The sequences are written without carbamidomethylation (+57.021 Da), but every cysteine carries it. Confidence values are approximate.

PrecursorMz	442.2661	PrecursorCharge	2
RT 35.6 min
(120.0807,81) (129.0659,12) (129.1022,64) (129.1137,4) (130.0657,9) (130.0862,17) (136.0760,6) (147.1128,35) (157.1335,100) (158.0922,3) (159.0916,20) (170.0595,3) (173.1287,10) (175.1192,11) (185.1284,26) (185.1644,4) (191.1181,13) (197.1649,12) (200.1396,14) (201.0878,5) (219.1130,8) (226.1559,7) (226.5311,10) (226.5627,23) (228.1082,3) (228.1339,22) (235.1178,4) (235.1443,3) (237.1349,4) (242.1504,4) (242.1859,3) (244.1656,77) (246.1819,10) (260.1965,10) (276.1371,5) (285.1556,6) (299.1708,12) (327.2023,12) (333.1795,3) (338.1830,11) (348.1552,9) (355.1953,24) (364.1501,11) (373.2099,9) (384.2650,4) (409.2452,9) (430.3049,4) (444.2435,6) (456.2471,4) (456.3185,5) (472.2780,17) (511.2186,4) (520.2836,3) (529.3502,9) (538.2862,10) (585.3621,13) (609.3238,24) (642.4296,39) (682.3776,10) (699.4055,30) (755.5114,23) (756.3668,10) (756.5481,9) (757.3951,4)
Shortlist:
1. ALNLVEPK: 0.99
Modified residues: none
Elemental formula: C40H70N10O12
Monoisotopic mass: 882.5175 Da
Precursor mass error: +0.2 ppm
Bonds covered: 6 of 7
Residues the ladder does not order: A1-L2
Marked peaks: 147.11 (y1), 244.17 (y2), 373.21 (y3), 472.28 (y4), 585.36 (y5), 699.41 (y6), 185.13 (b2), 299.17 (b3), 129.10 (y1-H2O), 130.09 (y1-NH3), 226.16 (y2-H2O), 355.20 (y3-H2O), 682.38 (y6-NH3), 157.13 (a2), 327.20 (NLV internal), 456.25 (NLVE internal)
Probable second peptide in the scan: GAFAEYVK/2 at m/z 442.73, with 129.07 (b2), 246.18 (y2), 276.14 (b3), 409.25 (y3), 538.29 (y4), 609.32 (y5)

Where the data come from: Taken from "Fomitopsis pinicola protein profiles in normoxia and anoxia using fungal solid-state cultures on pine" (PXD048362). The origin of the sample is Fomitopsis pinicola. Peptides were produced with trypsin as the protease. Recorded on Orbitrap Exploris 480.